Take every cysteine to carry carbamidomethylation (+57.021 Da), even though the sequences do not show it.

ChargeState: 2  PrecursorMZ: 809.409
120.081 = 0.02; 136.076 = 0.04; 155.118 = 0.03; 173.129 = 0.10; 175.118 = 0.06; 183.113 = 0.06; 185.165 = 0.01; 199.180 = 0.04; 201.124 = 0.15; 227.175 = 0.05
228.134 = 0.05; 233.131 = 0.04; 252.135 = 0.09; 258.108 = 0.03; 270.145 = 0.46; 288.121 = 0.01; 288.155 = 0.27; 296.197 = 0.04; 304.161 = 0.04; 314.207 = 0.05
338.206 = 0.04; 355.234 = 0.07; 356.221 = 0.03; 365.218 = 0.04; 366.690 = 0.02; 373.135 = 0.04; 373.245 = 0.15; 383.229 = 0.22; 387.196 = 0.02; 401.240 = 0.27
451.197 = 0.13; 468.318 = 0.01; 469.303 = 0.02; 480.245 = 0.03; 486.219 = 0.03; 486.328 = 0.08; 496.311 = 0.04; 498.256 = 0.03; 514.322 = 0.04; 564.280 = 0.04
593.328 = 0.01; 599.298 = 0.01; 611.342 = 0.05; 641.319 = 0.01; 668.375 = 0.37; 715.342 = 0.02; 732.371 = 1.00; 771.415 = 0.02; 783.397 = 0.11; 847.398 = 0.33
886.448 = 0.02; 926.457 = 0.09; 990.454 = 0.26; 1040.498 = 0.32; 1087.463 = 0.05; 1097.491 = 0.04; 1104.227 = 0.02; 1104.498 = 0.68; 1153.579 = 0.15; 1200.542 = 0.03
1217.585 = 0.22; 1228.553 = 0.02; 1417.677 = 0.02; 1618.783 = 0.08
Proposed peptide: LSSLLNE[+14.0157]DPAIM[+15.9949]ER (confidence 0.90)
Modifications: methylation on E7 and oxidation on M12
Monoisotopic mass: 1616.8080 Da
Explained intensity: 89%
Backbone bonds with an ion: 11 of 13
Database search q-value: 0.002
Observed mass: 1616.803 Da
Assignments:
| m/z | ion |
|---|---|
| 732.371 | y6+ |
| 1104.498 | y9+ |
| 270.145 | b3-H2O+ |
| 668.375 | y6-CH4SO+ |
| 847.398 | y7+ |
| 1040.498 | y9-CH4SO+ |
| 288.155 | b3+ |
| 401.240 | b4+ |
| 990.454 | y8+ |
| 383.229 | b4-H2O+ |
| 1217.585 | y10+ |
| 201.124 | b2+ |
| 373.245 | a4+ |
| 1153.579 | y10-CH4SO+ |
| 451.197 | y3+ |
| 783.397 | y7-CH4SO+ |
| 173.129 | a2+ |
| 926.457 | y8-CH4SO+ |
| 486.328 | a5+ |
| 175.118 | y1+ |
| 183.113 | b2-H2O+ |
| 228.134 | int LN |
| 227.175 | int LL |
| 611.342 | b6-NH3+ |
| 1087.463 | y9-NH3+ |
| 314.207 | int SLL |
| 296.197 | int SLL-H2O |
| 304.161 | y2+ |
| 564.280 | y4+ |
| 199.180 | int LL-CO |
| 514.322 | b5+ |
| 496.311 | b5-H2O+ |
| 373.135 | int NE[+14.0157]D |
| 486.219 | int LNE[+14.0157]D |
| 1200.542 | y10-NH3+ |
| 258.108 | int NE[+14.0157] |
| 886.448 | b8+ |
| 771.415 | b7+ |
| 715.342 | y6-NH3+ |
| 387.196 | y3-CH4SO+ |

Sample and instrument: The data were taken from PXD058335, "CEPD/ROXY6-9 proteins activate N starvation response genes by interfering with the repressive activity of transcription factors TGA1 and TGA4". The origin of the sample is Arabidopsis thaliana. Roots labeled with 150 µM biotin for 1 h; streptavidin bead enrichment of biotinylated proteins, SDS-PAGE in-gel trypsin digest, C18 StageTip cleanup; nanoLC-MS/MS on Q Exactive HF, DDA top10 HCD. Sample details: strain: Col-0; material: root; treatment: biotin 150 µM, 1 h; extract: streptavidin pull-down of biotinylated proteins. The proteins underwent trypsin digestion. These spectra were measured on Q Exactive HF. These are deconvoluted peaks, so an ion of higher charge, the precursor included, can appear at its 1+ m/z.